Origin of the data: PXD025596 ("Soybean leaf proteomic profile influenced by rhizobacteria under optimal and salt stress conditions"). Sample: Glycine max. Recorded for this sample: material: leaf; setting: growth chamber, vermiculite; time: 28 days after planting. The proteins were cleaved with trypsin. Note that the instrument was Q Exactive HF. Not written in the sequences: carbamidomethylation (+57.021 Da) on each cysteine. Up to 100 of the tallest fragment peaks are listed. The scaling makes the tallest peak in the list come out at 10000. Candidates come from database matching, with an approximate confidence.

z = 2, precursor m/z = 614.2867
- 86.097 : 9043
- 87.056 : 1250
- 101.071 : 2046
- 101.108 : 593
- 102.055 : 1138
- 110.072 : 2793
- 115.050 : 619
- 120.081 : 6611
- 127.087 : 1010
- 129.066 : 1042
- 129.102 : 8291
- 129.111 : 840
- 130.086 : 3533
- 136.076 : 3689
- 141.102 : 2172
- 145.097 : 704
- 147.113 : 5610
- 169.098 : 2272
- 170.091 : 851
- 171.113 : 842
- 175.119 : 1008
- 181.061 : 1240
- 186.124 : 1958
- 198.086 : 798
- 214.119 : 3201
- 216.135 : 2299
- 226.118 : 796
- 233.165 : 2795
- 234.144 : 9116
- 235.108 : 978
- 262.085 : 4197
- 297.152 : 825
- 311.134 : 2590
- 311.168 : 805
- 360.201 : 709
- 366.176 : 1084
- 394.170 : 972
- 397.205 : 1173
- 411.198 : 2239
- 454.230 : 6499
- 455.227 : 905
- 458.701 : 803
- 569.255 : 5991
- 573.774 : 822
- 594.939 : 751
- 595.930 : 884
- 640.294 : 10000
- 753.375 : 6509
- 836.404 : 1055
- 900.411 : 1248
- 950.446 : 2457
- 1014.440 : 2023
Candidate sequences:
1) GGVNM[Oxidation]LADGYSK | 99%
Elemental formula: C51H82N14O19S
Calculated mass: 1226.5601 Da
Precursor error: -1.1 ppm
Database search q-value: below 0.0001
Assigned peaks: immonium L/I 86.097; a2 87.056; immonium K 101.108; b2 115.050; y1-H2O 129.102; y1-NH3 130.086; immonium Y 136.076; y1 147.113; a3 186.124; b3 214.119; y2-H2O 216.135; y2 234.144; int NM[Oxidation] 262.085; b4-NH3 311.134; y3 397.205; b5-CH4SO 411.198; y4 454.230; y5 569.255; y6 640.294; y7 753.375; y8 900.411; y9 1014.440